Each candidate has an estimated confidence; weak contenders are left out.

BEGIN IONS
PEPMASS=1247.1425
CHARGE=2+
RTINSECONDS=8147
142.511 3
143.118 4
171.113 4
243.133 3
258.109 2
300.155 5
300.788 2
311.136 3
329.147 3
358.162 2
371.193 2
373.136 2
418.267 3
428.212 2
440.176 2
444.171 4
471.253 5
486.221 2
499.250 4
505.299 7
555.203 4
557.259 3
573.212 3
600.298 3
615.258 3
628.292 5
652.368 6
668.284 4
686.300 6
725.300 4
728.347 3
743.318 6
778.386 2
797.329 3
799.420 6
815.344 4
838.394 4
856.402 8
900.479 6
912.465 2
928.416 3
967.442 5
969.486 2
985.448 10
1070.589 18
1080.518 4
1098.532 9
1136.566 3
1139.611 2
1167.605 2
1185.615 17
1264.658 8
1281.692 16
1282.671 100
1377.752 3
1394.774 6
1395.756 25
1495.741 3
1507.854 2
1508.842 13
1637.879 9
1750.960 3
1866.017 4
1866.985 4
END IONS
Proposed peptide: GIEAGAEDLEILPN[Deamidated]GLTFFSTGLK
Estimated confidence: 0.99
Mods: deamidation on N14
Molecular formula: C113H177N25O38
Calculated monoisotopic mass: 2492.2686 Da
Mass error: +0.7 ppm
Protein match: Serum paraoxonase/arylesterase 1 (Pon1, P55159)
Position in protein: 47-70
Species: Rattus norvegicus
Residues the ladder does not order: G1-I2, G15-L16, T17-F18, T21-K24
Annotation: 418.267 (y4); 505.299 (y5); 652.368 (y6); 900.479 (y8); 1070.589 (y10); 1185.615 (y11); 1282.671 (y12); 1395.756 (y13); 1508.842 (y14); 1637.879 (y15); 1750.960 (y16); 171.113 (b2); 300.155 (b3); 371.193 (b4); 428.212 (b5); 499.250 (b6); 628.292 (b7); 743.318 (b8); 856.402 (b9); 985.448 (b10); 1098.532 (b11); 1167.605 (y11-H2O); 1264.658 (y12-H2O); 1377.752 (y13-H2O); 725.300 (b8-H2O); 838.394 (b9-H2O); 967.442 (b10-H2O); 1080.518 (b11-H2O); 143.118 (a2); 471.253 (a6); 600.298 (a7); 243.133 (internal IE); 258.109 (internal EAG); 329.147 (internal EAGA); 358.162 (internal EDL); 373.136 (internal GAED)

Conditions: Sample source (organism): Rattus norvegicus. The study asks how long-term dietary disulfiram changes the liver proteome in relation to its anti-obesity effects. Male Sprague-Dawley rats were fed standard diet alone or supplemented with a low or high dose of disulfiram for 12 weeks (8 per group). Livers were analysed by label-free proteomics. Liver homogenized in sodium deoxycholate buffer, reduced/alkylated (TCEP, chloroacetamide), trypsin digested, SDB-RPS StageTip cleanup; nanoLC C18 120 min gradient, Q Exactive HF-X DDA top20 HCD positive mode; MaxQuant LFQ. Sample details: strain: Sprague-Dawley; material: liver; treatment: disulfiram; dose: 100 mg/kg body weight; medium: standard diet; time: 12 weeks. The digesting enzyme was trypsin. Frag. method: HCD.